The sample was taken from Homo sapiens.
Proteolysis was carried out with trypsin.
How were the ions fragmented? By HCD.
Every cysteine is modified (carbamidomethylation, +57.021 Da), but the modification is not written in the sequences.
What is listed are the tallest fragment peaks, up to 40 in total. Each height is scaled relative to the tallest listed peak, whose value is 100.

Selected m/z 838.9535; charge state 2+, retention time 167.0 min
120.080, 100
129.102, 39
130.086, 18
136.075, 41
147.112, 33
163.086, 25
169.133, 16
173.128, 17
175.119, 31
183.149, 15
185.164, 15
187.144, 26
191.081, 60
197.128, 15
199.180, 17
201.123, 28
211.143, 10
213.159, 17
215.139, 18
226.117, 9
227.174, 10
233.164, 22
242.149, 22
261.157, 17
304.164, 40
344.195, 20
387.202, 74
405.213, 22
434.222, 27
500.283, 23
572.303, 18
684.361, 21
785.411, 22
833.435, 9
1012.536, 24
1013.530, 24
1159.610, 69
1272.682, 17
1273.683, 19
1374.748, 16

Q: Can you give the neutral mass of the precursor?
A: 1675.892 Da. Working: subtract the proton mass 1.00728 from the m/z, then multiply by 2.

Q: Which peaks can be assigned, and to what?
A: 147.112 -> y1 +K, 434.222 -> y4 +SAE, 684.361 -> y6 +HI, 785.411 -> y7 +T, 1012.536 -> y9 +NL, 1159.610 -> y10 +F, 1272.682 -> y11 +I, 191.081 -> b1 +(carb)-F, 304.164 -> b2 +L, 405.213 -> b3 +T, 129.102 -> y1-H2O, 130.086 -> y1-NH3, 387.202 -> b3-H2O, 500.283 -> b4-H2O, 163.086 -> a1, 173.128 -> int IS-CO, 187.144 -> int LT-CO, 197.128 -> int LT-H2O, 201.123 -> int IS, 215.139 -> int LT, 233.164 -> int IF-CO, 261.157 -> int IF, 120.080 -> F immonium, 1273.683 -> y11 iso1

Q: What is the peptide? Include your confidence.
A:
1. (carb)-FLTIFNLTHISAEK - 0.99

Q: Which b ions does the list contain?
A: b1, b2 and b3.

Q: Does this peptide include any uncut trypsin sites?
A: No, none.